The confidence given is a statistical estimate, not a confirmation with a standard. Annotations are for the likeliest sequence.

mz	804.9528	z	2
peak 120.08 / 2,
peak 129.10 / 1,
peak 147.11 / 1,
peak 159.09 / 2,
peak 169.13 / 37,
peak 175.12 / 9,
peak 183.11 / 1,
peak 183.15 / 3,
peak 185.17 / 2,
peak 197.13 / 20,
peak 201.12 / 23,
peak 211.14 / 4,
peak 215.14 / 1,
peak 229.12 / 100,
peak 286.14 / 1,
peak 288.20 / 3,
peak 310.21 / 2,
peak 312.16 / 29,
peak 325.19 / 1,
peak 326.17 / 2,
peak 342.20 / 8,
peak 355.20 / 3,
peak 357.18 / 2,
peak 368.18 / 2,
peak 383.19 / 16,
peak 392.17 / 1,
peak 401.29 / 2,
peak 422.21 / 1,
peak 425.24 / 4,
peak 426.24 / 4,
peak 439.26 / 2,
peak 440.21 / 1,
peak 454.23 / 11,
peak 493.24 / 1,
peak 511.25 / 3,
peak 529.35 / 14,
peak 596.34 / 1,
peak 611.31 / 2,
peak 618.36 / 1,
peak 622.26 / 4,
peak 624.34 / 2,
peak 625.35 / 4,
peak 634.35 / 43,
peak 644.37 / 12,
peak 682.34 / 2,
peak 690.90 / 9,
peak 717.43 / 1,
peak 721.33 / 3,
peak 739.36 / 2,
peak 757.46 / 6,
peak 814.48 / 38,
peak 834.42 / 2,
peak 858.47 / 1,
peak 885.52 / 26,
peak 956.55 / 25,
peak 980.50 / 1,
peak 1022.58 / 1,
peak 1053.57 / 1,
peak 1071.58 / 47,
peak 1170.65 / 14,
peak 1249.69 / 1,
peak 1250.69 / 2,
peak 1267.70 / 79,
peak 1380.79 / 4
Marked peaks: 175.12 [y1 +R]; 288.20 [y2 +L]; 401.29 [y3 +L]; 529.35 [y4 +Q]; 644.37 [y5 +D]; 757.46 [y6 +I]; 814.48 [y7 +G]; 885.52 [y8 +A]; 956.55 [y9 +A]; 1071.58 [y10 +D]; 1170.65 [y11 +V]; 1267.70 [y12 +P]; 634.35 [y12++]; 1380.79 [y13 +I]; 690.90 [y13++]; 229.12 [b2 +VE]; 342.20 [b3 +I]; 439.26 [b4 +P]; 1053.57 [y10-H2O]; 1249.69 [y12-H2O]; 1250.69 [y12-NH3]; 625.35 [y12-H2O++]; 201.12 [a2]; 169.13 [internal PV-CO]; 183.15 [internal IP-CO]; 197.13 [internal PV]; 211.14 [internal IP]; 286.14 [internal VDA]; 310.21 [internal IPV]; 312.16 [internal PVD]; 357.18 [internal IDQ]; 383.19 [internal PVDA]; 425.24 [internal IPVD]; 454.23 [internal PVDAA]; 511.25 [internal PVDAAG]
Peptide call: VEIPVDAAGIDQLLR
Conf.: 99%
Formula: C71H121N19O23
Calculated monoisotopic mass: 1607.8883 Da
Error: +1.7 ppm
Bonds covered: 13 of 14
Protein: GNAT family N-acetyltransferase (GPY51_10175, A0A6L9JRB3)
Protein positions: 5-19
Taxon: Photorhabdus laumondii

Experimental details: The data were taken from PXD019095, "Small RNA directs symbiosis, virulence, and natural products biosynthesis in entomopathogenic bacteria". Species: Photorhabdus laumondii. Digest: trypsin. Instrument | Q Exactive.